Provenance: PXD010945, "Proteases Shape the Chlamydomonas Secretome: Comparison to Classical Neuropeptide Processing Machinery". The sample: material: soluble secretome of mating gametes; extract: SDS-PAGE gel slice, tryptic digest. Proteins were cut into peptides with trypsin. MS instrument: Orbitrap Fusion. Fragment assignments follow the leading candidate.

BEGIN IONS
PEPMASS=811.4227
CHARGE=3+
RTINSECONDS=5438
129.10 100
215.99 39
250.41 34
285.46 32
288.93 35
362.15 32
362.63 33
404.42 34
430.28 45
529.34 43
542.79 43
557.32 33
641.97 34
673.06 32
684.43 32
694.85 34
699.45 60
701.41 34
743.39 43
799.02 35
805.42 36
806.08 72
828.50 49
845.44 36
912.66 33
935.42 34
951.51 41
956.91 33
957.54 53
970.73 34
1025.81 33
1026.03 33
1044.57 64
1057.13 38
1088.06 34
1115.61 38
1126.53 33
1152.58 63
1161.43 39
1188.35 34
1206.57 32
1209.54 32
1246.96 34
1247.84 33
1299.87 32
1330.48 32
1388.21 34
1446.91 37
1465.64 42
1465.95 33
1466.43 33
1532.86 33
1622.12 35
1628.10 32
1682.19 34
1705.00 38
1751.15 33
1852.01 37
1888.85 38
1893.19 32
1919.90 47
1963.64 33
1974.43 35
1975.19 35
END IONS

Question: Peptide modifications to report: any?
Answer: None to report.

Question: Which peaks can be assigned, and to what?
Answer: 430.28 is y4; 529.34 is y5 +V; 699.45 is y7 +AV; 828.50 is y8 +E; 957.54 is y9 +E; 1044.57 is y10 +S; 1115.61 is y11 +A; 845.44 is y16++; 951.51 is y18++ +IV; 1088.06 is y21++ +GTD; 1152.58 is y22++ +E; 743.39 is b7; 694.85 is b13++; 805.42 is parent-H2O+++

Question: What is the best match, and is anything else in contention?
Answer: KEGTDIVTETDKASEEAVVAAIR (prob. 99%)

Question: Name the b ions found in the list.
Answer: b7 and b13.

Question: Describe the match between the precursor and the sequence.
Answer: The calculated m/z is 811.4220, so the error is +0.8 ppm.

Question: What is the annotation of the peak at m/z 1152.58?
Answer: The signal at m/z 1152.58 corresponds to y22++, namely the last 22 residues (EGTDIVTETDKASEEAVVAAIR), charge 2+.